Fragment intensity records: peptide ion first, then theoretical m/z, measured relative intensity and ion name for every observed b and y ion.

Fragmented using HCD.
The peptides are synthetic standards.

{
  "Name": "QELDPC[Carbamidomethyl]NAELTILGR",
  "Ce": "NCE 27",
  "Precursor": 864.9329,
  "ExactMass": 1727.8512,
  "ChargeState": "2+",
  "mz": [175.119, 232.140, 258.108, 345.224, 371.193, 458.309, 486.219, 559.356, 573.800, 583.272, 622.327, 672.440, 679.840, 736.382, 801.483, 872.520, 928.383, 986.563, 1057.426, 1146.594, 1170.510, 1243.646, 1271.557, 1358.673, 1471.757],
  "RelativeIntensity": [0.02, 0.13, 0.19, 0.14, 0.10, 0.07, 0.15, 0.12, 0.01, 0.01, 0.74, 0.10, 0.08, 0.02, 0.13, 0.11, 0.01, 0.13, 0.01, 0.07, 0.01, 1.00, 0.01, 0.22, 0.13],
  "ion": ["y1", "y2", "b2", "y3", "b3", "y4", "b4", "y5", "y10^2", "b5", "y11^2", "y6", "y12^2", "y13^2", "y7", "y8", "b8", "y9", "b9", "y10", "b10", "y11", "b11", "y12", "y13"]
}

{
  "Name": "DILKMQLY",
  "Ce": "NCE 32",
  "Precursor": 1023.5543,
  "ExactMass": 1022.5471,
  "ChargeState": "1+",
  "mz": [182.081, 229.118, 295.165, 342.202, 423.224, 470.297, 554.264, 601.338, 682.359, 729.396, 795.443, 842.480],
  "RelativeIntensity": [0.07, 1.00, 0.07, 0.59, 0.04, 0.25, 0.04, 0.93, 0.47, 0.56, 0.15, 0.31],
  "ion": ["y1", "b2", "y2", "b3", "y3", "b4", "y4", "b5", "y5", "b6", "y6", "b7"]
}

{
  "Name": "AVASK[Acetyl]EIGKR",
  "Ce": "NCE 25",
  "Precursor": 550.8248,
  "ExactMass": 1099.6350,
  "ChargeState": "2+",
  "mz": [171.113, 175.119, 242.150, 303.214, 329.182, 360.235, 386.737, 430.253, 465.772, 473.319, 499.287, 515.306, 602.362, 628.330, 741.414, 772.468, 859.500, 926.531, 930.537],
  "RelativeIntensity": [0.30, 0.09, 0.09, 0.03, 0.02, 0.14, 0.02, 0.24, 1.00, 0.08, 0.01, 0.13, 0.14, 0.05, 0.04, 0.10, 0.26, 0.03, 0.51],
  "ion": ["b2", "y1", "b3", "y2", "b4", "y3", "y6^2", "y7^2", "y8^2", "y4", "b5", "y9^2", "y5", "b6", "b7", "y6", "y7", "b9", "y8"]
}

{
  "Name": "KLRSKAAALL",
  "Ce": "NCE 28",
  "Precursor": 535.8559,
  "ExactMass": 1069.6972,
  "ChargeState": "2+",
  "mz": [132.102, 245.186, 378.248, 413.767, 470.309, 613.414, 684.452, 755.489, 826.526, 829.525, 939.610],
  "RelativeIntensity": [0.01, 0.07, 0.04, 0.23, 1.00, 0.03, 0.04, 0.07, 0.14, 0.01, 0.02],
  "ion": ["y1", "y2", "b7^2", "b8^2", "b9^2", "b5", "b6", "b7", "b8", "y8", "b9"]
}

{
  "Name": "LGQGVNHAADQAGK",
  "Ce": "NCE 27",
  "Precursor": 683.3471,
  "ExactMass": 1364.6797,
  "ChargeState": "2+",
  "mz": [147.113, 171.113, 204.134, 275.171, 299.171, 356.193, 399.199, 403.230, 455.261, 456.220, 482.236, 505.754, 518.257, 534.265, 546.265, 569.304, 581.784, 589.294, 598.294, 610.294, 626.805, 660.331, 706.363, 777.400, 797.390, 848.437, 911.433, 963.464, 1010.501, 1067.523, 1091.523, 1162.560, 1219.581],
  "RelativeIntensity": [0.21, 0.06, 0.70, 0.41, 0.24, 0.16, 0.03, 0.68, 0.17, 0.08, 0.03, 0.06, 0.24, 0.55, 0.07, 0.12, 0.08, 0.59, 0.52, 0.05, 1.00, 0.58, 0.33, 0.29, 0.47, 0.22, 0.91, 0.69, 0.15, 0.43, 0.31, 0.44, 0.20],
  "ion": ["y1", "b2", "y2", "y3", "b3", "b4", "y8^2", "y4", "b5", "y9^2", "b10^2", "y10^2", "y5", "y11^2", "b11^2", "b6", "b12^2", "y6", "y12^2", "b13^2", "y13^2", "y7", "b7", "b8", "y8", "b9", "y9", "b10", "y10", "y11", "b11", "b12", "b13"]
}

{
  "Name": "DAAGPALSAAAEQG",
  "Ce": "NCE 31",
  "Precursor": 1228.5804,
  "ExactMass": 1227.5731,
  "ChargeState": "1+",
  "mz": [204.098, 315.130, 412.183, 483.220, 596.304, 683.336, 754.373, 825.410, 896.447, 914.458, 971.479],
  "RelativeIntensity": [0.17, 0.38, 0.39, 0.76, 1.00, 0.41, 0.40, 0.60, 0.43, 0.19, 0.33],
  "ion": ["y2", "b4", "b5", "b6", "b7", "b8", "b9", "b10", "b11", "y10", "y11"]
}